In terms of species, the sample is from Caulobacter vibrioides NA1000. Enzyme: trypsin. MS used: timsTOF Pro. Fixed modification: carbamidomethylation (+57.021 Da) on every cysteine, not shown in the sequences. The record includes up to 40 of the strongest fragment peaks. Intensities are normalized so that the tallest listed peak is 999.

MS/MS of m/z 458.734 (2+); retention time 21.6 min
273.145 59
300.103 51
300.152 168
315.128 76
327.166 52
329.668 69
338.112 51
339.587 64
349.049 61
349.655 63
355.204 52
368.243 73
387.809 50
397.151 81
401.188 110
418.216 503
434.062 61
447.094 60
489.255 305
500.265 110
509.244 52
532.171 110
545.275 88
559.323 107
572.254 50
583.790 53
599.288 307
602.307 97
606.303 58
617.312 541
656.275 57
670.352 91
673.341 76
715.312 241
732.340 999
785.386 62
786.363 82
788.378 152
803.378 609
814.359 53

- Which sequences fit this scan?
  1. LADQAGWR	99%

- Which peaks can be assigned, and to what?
  418.216 -> y3, 489.255 -> y4, 617.312 -> y5, 732.340 -> y6, 803.378 -> y7, 300.152 -> b3, 401.188 -> y3-NH3, 715.312 -> y6-NH3, 315.128 -> internal ADQ

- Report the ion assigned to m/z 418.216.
  m/z 418.216, ion y3, the last 3 residues (GWR), charge 1+.

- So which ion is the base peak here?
  m/z 732.340 is y6: the last 6 residues (DQAGWR), charge 1+.